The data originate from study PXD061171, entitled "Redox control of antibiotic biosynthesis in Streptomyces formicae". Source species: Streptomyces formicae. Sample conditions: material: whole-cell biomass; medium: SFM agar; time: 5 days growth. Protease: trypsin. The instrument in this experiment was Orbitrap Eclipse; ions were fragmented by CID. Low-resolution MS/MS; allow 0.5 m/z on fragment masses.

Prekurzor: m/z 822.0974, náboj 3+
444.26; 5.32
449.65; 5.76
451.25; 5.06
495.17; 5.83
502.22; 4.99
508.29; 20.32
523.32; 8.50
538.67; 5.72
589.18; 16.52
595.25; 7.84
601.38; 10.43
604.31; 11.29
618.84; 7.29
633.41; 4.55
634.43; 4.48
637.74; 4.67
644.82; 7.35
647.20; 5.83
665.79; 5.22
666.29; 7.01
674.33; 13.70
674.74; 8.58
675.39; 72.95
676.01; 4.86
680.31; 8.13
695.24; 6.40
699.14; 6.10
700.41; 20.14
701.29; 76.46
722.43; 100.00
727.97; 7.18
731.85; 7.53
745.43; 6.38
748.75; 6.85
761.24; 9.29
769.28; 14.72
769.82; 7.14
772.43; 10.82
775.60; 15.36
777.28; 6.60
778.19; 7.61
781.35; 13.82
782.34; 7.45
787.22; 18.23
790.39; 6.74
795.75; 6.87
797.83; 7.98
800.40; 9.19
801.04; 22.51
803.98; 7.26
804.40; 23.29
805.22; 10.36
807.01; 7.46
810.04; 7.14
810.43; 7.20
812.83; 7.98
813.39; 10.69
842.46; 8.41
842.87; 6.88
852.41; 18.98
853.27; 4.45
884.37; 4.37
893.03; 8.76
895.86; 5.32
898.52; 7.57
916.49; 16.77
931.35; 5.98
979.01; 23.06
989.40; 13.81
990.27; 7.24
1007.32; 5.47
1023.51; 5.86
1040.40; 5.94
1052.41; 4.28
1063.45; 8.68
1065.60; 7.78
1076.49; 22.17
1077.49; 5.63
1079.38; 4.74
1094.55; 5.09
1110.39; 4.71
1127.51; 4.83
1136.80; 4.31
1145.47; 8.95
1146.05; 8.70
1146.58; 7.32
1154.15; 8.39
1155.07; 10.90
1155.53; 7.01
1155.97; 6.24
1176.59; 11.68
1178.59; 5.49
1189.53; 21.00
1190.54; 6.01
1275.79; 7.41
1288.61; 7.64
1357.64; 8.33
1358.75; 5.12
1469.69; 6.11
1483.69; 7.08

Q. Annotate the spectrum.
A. 508.29 = y4; 595.25 = y11^2; 604.31 = b3; 644.82 = y12^2; 675.39 = b4; 680.31 = y6; 701.29 = y13^2; 772.43 = b5; 781.35 = y7; 782.34 = y7 M+1; 807.01 = b13^2; 842.46 = b14^2; 852.41 = y8; 853.27 = y8 M+1; 893.03 = b15^2; 898.52 = b7-18; 916.49 = b7; 989.40 = y9; 990.27 = y9 M+1; 1063.45 = b8; 1076.49 = y10; 1077.49 = y10 M+1; 1145.47 = b20^2; 1176.59 = b9; 1189.53 = y11; 1190.54 = y11 M+1; 1275.79 = b10; 1288.61 = y12

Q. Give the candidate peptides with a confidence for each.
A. (+304.21)-DALAPGSFLVLSHATGDFADR
Conf.: high

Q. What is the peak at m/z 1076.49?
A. The peak at m/z 1076.49 is the ion y10, which here means the last 10 residues (SHATGDFADR), charge 1+.